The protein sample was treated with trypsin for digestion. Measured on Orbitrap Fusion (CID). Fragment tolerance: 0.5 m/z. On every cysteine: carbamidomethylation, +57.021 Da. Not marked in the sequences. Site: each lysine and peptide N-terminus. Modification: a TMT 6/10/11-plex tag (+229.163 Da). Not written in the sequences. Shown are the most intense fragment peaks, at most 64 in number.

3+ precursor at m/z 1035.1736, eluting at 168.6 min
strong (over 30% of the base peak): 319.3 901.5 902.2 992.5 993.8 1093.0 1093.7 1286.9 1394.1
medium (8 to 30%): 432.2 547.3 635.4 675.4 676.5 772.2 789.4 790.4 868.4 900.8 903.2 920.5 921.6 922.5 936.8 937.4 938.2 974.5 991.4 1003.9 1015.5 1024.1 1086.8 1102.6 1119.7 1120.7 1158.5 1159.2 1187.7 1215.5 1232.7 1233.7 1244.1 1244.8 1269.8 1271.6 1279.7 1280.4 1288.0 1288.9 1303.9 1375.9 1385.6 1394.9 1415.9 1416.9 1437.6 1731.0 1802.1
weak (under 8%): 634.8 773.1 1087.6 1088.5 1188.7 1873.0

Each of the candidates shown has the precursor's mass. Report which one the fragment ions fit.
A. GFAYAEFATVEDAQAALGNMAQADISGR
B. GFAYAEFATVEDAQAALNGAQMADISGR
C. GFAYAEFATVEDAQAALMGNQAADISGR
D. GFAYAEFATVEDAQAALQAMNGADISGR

Candidate D, GFAYAEFATVEDAQAALQAMNGADISGR.

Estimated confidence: 0.99
Fragment assignments:
mz,ion
319.3,y3
432.2,y4
547.3,y5
675.4,y7
789.4,y8
920.5,y9
991.4,y10
1119.7,y11
1232.7,y12
1303.9,y13
868.4,b6
1015.5,b7
1086.8,b8
1187.7,b9
1286.9,b10
1415.9,b11
936.8,b16(2+)
1093.0,b19(2+)
1158.5,b20(2+)
1244.1,b22(2+)
974.5,y10-NH3
1102.6,y11-NH3
1215.5,b21(2+) or y12-NH3
921.6,y9 iso1
1087.6,b8 iso1
1120.7,y11 iso1
1188.7,b9 iso1
1288.0,b10 iso1
1416.9,b11 iso1